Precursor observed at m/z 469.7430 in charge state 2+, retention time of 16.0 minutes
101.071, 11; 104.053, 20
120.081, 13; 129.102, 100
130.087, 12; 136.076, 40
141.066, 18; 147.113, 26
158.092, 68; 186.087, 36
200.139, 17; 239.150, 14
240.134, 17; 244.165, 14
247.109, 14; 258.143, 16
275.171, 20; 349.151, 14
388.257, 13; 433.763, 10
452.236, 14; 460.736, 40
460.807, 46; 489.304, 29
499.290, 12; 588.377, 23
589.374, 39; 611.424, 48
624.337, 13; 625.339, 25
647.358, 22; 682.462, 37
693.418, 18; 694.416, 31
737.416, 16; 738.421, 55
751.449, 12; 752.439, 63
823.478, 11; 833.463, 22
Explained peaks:
y1 +K	147.113
y3 +QL	388.257
y5 +MQ	647.358
y1-H2O	129.102
y1-NH3	130.087
y4-NH3	499.290
a1	101.071
parent-H2O++	460.736
M immonium	104.053
Y immonium	136.076
Putative peptide: QYMQQLK, probability 80%

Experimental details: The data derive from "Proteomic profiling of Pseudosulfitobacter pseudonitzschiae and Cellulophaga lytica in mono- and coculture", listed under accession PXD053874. The study's record names Cellulophaga lytica and Pseudosulfitobacter pseudonitzschiae. Sample conditions: material: cells from agar colonies; medium: RMAR agar (1.2% agar). The peptides come from proteins digested with trypsin. Peptides were fragmented with HCD and the spectra were recorded on Orbitrap Exploris 480.